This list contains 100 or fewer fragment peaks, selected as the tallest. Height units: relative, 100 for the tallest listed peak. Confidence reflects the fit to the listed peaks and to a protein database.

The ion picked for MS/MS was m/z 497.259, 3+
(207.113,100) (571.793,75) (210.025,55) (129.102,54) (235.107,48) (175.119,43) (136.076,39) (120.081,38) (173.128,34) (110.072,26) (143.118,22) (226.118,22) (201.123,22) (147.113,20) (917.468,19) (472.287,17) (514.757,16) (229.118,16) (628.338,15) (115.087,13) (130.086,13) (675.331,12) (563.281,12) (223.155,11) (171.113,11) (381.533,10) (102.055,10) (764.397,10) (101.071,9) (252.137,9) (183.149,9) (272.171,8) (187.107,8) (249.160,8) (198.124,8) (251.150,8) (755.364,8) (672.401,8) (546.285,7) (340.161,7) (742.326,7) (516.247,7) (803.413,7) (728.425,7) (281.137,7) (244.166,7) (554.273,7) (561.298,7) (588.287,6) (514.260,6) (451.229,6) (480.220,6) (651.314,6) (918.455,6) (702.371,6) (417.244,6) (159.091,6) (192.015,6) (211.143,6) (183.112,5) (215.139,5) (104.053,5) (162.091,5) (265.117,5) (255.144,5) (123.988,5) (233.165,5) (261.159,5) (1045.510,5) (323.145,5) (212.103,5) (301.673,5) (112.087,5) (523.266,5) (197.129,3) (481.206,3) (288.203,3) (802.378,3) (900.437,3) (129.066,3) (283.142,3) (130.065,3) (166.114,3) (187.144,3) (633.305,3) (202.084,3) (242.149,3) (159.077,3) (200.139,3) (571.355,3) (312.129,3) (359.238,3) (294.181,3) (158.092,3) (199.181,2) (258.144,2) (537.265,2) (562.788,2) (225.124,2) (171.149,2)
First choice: SFLPQNKEEIER, 99%
Modified residues: none | Monoisotopic mass: 1488.7573 Da | Matched intensity: 39% | Cleavages seen: 8 of 11 | From protein: Small subunit processome component 20 homolog (UTP20, O75691) | Organism: Homo sapiens | Residues whose order the peaks leave open: S1-F2, N6-K7, I10-E11
Annotated peaks:
175.119 → y1
417.244 → y3
546.285 → y4
675.331 → y5
917.468 → y7
523.266 → y8++
571.793 → y9++
381.533 → y9+++
628.338 → y10++
235.107 → b2
537.265 → b9++
158.092 → y1-NH3
900.437 → y7-NH3
514.260 → y8-H2O++
514.757 → y8-NH3++
562.788 → y9-H2O++
563.281 → y9-NH3++
207.113 → a2
340.161 → PQN internal
101.071 → imm Q
102.055 → imm E
112.087 → imm R-NH3
120.081 → imm F

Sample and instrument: The biological source of the sample is Homo sapiens. Precursors were fragmented using HCD.